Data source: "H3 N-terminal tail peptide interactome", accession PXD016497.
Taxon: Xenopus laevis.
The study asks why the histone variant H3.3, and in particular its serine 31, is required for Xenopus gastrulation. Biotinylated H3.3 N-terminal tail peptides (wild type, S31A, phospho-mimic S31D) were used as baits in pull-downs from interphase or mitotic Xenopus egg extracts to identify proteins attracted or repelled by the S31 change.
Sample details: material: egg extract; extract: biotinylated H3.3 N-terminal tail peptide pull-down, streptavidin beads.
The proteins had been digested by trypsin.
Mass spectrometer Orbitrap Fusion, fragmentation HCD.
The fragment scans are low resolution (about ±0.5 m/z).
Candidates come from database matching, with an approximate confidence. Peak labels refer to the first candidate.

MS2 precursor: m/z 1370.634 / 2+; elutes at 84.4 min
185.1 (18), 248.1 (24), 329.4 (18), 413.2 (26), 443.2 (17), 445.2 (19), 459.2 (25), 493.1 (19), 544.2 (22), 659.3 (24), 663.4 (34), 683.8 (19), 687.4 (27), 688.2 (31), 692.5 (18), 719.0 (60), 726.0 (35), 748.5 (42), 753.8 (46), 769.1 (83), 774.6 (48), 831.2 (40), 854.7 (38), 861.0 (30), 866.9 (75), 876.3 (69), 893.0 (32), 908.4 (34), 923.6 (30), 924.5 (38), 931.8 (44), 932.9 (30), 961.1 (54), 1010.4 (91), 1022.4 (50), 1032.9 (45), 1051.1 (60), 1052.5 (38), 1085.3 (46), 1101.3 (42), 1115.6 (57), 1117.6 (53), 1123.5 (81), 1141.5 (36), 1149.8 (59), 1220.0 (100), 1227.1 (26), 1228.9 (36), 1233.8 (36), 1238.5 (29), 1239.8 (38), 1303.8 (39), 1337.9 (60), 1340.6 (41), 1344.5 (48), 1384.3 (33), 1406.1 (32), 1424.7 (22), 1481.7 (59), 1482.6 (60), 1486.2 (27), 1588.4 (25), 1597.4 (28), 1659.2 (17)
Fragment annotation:
185.1,b2
248.1,y2
443.2,b4
544.2,a5
687.4,y6-H2O
923.6,y8
1010.4,y9
1085.3,y20 2+
1123.5,y10
1149.8,y21 2+
1337.9,y12
1424.7,y13
1481.7,y14
1482.6,y14 13C
Sequence: IAEEEPMDTDQGSTLLSSMQSEITK (probable, 90%)
Chemical formula: C112H186N28O47S2 | Monoisotopic mass: 2739.2467 Da | Matched intensity: 24% | Bond coverage: 10 of 24 | Measured neutral mass: 2739.253 Da | Order not fixed by the main ion series: I1-A2, P6-Q11, T14-L15, S18-I23, T24-K25